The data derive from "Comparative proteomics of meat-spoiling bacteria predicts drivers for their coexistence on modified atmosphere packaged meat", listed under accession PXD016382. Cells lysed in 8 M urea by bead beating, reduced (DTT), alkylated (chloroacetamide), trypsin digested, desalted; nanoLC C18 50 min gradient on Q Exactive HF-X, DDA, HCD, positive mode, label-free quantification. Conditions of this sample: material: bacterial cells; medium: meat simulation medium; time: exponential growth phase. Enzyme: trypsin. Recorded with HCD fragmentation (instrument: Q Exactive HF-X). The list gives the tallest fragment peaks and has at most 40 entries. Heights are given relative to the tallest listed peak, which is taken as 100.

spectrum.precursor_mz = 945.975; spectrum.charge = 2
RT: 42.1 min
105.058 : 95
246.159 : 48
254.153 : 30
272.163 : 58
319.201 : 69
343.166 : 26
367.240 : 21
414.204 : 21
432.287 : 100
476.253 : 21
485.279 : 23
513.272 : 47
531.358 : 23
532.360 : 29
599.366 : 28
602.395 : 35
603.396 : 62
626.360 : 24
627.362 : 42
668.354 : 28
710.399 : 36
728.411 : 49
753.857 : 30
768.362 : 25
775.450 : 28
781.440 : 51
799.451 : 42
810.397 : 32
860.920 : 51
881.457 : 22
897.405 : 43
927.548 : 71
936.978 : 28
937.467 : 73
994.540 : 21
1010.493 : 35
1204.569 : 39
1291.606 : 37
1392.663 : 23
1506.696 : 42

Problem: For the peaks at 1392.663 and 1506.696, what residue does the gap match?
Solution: A difference of 114.033 is observed; it matches asparagine (N), residue mass 114.043.

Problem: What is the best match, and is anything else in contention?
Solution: GITINTSH[Carbamidomethyl]IEYETEAR
Certainty: 0.90

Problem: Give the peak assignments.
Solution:
246.159  y2
254.153  b3-H2O
272.163  b3
367.240  b4-H2O
476.253  y4
753.857  y12^2
768.362  y6
810.397  y13^2
860.920  y14^2
881.457  b8
897.405  y7
937.467  precursor-NH3^2
994.540  b9
1010.493  y8
1204.569  y9
1291.606  y10
1392.663  y11
1506.696  y12

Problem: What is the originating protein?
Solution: Elongation factor Tu (tuf, A0AB35FZS1, Leuconostoc gelidum), residues 60 to 75 (other genes whose proteins hold it: 1).